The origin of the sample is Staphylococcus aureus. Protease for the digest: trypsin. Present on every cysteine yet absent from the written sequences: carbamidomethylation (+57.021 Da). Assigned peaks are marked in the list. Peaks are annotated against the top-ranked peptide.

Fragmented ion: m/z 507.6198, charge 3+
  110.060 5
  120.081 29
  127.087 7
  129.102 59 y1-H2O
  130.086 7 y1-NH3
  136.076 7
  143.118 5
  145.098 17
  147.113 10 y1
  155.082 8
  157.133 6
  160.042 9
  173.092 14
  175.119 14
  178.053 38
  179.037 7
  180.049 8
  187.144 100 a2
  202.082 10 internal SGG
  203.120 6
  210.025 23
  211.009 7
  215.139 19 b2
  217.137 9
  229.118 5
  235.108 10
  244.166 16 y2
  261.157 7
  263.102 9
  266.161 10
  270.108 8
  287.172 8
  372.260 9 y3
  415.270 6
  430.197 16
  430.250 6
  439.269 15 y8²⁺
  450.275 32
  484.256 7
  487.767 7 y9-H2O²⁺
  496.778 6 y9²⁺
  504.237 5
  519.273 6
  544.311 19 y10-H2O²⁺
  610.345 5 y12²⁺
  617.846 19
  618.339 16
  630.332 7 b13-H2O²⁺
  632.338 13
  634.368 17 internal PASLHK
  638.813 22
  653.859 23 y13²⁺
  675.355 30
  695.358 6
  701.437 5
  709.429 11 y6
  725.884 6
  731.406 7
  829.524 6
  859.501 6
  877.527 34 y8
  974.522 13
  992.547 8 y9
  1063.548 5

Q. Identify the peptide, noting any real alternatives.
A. TLSGGLDPASLHKPK
P(correct): 0.99

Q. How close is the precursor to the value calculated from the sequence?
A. The error is +1.1 ppm, given a calculated m/z of 507.6192.